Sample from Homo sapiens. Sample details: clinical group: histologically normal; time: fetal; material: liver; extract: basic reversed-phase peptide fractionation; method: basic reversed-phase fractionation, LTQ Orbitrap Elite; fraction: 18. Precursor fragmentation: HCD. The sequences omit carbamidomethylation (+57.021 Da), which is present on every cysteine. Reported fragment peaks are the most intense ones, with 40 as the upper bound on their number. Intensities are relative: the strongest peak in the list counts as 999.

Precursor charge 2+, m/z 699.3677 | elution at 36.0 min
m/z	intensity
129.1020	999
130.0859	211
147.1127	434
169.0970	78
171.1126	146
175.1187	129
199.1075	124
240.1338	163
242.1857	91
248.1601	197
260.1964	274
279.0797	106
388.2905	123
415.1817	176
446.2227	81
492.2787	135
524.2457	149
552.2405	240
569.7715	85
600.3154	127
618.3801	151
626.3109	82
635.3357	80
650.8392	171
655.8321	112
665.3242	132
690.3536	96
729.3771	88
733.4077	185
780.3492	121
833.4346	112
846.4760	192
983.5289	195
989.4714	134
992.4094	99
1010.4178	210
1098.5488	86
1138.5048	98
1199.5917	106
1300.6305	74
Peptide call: PTTDHIDTEKLK
Estimated confidence: 99%
PTMs: none
Molecular formula: C60H100N16O22
Calculated monoisotopic mass: 1396.7198 Da
Mass error: +0.7 ppm
Share of listed intensity explained: 65%
Backbone bonds with an ion: 9 of 11
Source protein: TIP41-like protein (TIPRL, O75663)
Residues: 131-142
Neutral mass: 1396.721 Da
Matched peaks: 129.10 is y1-H2O, 130.09 is y1-NH3, 147.11 is y1, 171.11 is a2, 199.11 is b2, 242.19 is y2-H2O, 260.20 is y2, 388.29 is y3, 415.18 is b4, 492.28 is y8 2+, 524.25 is a5, 552.24 is b5, 569.77 is b10 2+, 600.32 is y10 2+, 618.38 is y5, 626.31 is b11 2+, 650.84 is y11 2+, 665.32 is b6, 690.35 is prec-H2O 2+, 733.41 is y6, 780.35 is b7